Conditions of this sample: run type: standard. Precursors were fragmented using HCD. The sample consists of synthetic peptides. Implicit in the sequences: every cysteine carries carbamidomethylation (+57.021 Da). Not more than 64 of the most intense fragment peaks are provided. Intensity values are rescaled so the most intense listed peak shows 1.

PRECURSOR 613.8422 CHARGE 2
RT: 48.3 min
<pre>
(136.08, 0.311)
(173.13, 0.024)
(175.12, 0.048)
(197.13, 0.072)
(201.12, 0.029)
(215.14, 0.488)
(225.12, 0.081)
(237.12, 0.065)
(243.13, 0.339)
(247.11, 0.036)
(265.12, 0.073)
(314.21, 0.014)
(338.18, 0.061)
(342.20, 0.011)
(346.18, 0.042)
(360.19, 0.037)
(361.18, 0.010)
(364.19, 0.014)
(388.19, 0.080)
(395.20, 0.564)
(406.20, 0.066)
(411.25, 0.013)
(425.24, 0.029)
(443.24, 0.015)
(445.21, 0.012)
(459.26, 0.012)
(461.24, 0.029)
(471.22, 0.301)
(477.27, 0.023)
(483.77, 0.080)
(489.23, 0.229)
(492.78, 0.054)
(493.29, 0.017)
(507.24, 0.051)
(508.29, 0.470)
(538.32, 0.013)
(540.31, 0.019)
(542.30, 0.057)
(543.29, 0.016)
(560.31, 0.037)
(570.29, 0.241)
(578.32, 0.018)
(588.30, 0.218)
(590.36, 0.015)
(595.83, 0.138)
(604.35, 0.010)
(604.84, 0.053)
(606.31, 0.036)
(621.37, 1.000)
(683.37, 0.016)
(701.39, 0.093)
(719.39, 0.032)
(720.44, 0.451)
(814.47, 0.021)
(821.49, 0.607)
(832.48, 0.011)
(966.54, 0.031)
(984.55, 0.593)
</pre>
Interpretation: ELYTVLLGYR 0.99
Molecular formula: C58H91N13O16
Precursor error: -0.7 ppm
Bond coverage: 8 of 9
Observed mass: 1225.670 Da
Order taken from the database: E1-L2
Assignments:
ion	m/z
imm(Y)	136.08
int. TV-CO	173.13
y1	175.12
int. TV	201.12
a2	215.14
b2-H2O	225.12
int. YT-CO	237.12
b2	243.13
int. YT-H2O	247.11
int. YT	265.12
int. TVL	314.21
y2	338.18
int. YTV-H2O	346.18
int. YTV	364.19
b3-H2O	388.19
y3	395.20
b3	406.20
y7 2+	411.25
int. LYTV	477.27
y8-H2O 2+	483.77
b4-H2O	489.23
y8 2+	492.78
b4	507.24
y4	508.29
y9-H2O 2+	540.31
a5	578.32
b5-H2O	588.30
y5-NH3	604.35
parent-H2O 2+	604.84
b5	606.31
y5	621.37
b6-H2O	701.39
b6	719.39
y6	720.44
b7-H2O	814.47
y7	821.49
b7	832.48
y8-H2O	966.54
y8	984.55